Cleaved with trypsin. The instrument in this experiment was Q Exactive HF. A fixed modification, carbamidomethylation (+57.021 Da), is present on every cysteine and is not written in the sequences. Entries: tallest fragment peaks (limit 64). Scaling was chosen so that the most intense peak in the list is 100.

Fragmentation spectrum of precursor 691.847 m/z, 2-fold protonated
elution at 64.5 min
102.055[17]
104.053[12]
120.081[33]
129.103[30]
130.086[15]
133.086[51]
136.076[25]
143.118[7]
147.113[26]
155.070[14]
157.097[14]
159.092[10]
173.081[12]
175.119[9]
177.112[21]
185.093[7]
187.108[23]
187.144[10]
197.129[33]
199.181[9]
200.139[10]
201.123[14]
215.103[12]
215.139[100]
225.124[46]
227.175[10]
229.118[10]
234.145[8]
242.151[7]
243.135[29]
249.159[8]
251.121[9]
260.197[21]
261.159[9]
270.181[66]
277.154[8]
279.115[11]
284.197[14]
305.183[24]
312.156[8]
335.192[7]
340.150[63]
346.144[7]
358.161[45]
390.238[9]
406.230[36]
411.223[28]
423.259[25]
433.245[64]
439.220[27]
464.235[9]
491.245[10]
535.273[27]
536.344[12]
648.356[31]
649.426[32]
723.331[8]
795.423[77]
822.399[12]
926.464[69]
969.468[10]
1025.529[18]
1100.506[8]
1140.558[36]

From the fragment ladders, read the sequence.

Precursor m/z = 691.847, charge = 2+, neutral mass = 1381.679 Da.

Here is the y series, read from the C-terminus and starting from water plus a proton (19.018):
y1 147.113: +128.095 = K
y3 305.183: +158.070 = perhaps A + S, or G + T (order unknown)
y4 406.230: +101.047 = T
y5 535.273: +129.043 = E
y6 648.356: +113.083 = L/I
y7 795.423: +147.067 = F
y8 926.464: +131.041 = M
y9 1025.529: +99.065 = V
y10 1140.558: +115.029 = perhaps D
From the final y ion to the whole peptide (MH+): 242.13 = perhaps E + L/I, or K + N (order unknown)

b series from the N-terminal end, starting value H+ (1.007):
b2 243.135: +242.128 = perhaps E + L/I, or K + N (order unknown)
b3 358.161: +115.026 = perhaps D

What the steps support is <242.128><115.026>VMFLET<158.070>K; they leave the rest open. Each L may be isoleucine.

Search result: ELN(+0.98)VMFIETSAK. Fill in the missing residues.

EL accounts for the 242.128 gap (calc. 242.127).
N(+0.98) accounts for the 115.026 gap (calc. 115.027).
SA accounts for the 158.070 gap (calc. 158.069).
Calculated mass 1381.680 Da; observed 1381.679 Da.

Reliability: high
Peaks accounted for:
102.055 a1
104.053 imm(M)
120.081 imm(F)
129.103 y1-H2O
130.086 y1-NH3
147.113 y1
187.108 internal N(+0.98)V-CO
200.139 y2-H2O
201.123 y2-NH3
215.103 internal N(+0.98)V
215.139 a2
225.124 b2-H2O
229.118 internal LN(+0.98)
243.135 b2
251.121 internal MF-CO
261.159 internal FI
279.115 internal MF
305.183 y3
340.150 b3-H2O
346.144 internal N(+0.98)VM
358.161 b3
406.230 y4
439.220 b4-H2O
535.273 y5
648.356 y6
795.423 y7
926.464 y8
1025.529 y9
1140.558 y10